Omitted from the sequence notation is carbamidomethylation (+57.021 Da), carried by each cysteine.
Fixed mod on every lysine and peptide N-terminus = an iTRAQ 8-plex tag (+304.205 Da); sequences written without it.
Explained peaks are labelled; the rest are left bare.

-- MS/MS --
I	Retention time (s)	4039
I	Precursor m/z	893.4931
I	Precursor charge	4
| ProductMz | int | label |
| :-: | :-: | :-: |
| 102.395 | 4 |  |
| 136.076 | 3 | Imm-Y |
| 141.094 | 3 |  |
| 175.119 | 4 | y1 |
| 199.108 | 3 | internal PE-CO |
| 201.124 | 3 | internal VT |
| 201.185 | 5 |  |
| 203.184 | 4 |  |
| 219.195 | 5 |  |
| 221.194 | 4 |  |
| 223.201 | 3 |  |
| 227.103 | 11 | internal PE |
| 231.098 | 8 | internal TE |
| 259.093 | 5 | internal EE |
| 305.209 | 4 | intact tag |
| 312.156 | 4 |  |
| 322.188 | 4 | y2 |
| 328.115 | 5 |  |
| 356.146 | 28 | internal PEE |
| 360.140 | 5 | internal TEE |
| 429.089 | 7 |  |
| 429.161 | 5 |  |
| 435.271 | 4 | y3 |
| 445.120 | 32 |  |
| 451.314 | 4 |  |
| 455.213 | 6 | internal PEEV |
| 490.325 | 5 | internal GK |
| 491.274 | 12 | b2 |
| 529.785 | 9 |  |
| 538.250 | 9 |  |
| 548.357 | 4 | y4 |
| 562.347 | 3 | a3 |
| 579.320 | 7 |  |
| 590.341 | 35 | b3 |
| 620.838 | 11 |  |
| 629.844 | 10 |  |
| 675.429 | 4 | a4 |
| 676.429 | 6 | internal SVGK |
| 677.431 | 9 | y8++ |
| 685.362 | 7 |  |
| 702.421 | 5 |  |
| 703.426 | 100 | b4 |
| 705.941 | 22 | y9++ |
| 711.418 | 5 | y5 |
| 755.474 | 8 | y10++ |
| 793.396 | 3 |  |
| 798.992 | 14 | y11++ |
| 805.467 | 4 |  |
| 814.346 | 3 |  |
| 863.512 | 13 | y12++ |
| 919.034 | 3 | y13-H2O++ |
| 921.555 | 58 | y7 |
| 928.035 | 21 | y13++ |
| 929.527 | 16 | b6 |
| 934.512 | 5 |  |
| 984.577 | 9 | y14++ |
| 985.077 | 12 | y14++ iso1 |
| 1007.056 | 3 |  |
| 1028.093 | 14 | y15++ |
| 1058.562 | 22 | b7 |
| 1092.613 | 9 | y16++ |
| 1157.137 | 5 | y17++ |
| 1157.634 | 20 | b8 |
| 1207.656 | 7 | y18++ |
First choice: GEVLPEEVTEESLEESVGKPLYLIFR
P(correct): 99%
Elemental formula: C148[13C]14H260N36[15N]2O51
Precursor error: +2.9 ppm
Explained intensity: 77%
Bonds covered: 22 of 25
Protein match: Integrator complex subunit 3 (Ints3, D3ZUT9)

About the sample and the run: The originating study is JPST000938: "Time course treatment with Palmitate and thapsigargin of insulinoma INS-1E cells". Sample from Rattus rattus. Experimental condition: material: INS-1E insulinoma cells; strain: INS-1E. Protease: trypsin. Fragment spectra were generated by HCD and measured on LTQ Orbitrap Velos.